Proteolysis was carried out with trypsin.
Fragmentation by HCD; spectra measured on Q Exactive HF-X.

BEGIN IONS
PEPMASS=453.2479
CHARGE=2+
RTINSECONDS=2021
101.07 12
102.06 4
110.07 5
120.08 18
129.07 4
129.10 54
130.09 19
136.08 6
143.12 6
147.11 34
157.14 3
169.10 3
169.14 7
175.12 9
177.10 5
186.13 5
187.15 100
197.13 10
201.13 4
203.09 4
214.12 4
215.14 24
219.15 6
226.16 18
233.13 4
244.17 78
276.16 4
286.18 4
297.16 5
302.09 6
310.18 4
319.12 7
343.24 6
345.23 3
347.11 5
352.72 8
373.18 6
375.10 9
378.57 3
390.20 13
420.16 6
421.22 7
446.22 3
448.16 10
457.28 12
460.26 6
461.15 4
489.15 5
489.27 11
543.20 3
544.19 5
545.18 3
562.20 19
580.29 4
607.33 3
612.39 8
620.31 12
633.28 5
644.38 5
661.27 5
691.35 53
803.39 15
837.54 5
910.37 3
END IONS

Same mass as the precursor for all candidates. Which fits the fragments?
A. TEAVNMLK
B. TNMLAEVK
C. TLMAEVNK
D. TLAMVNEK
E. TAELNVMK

D, i.e. TLAMVNEK. Series b and y, matched ions: 1 for A, 1 for B, 4 for C, 8 for D and 1 for E.

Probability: 0.99
Labelled peaks:
102.06 imm E
129.10 y1-H2O
130.09 y1-NH3
147.11 y1
187.15 a2
197.13 b2-H2O
215.14 b2
276.16 y2
286.18 b3
373.18 y3-NH3
390.20 y3
489.27 y4
620.31 y5
691.35 y6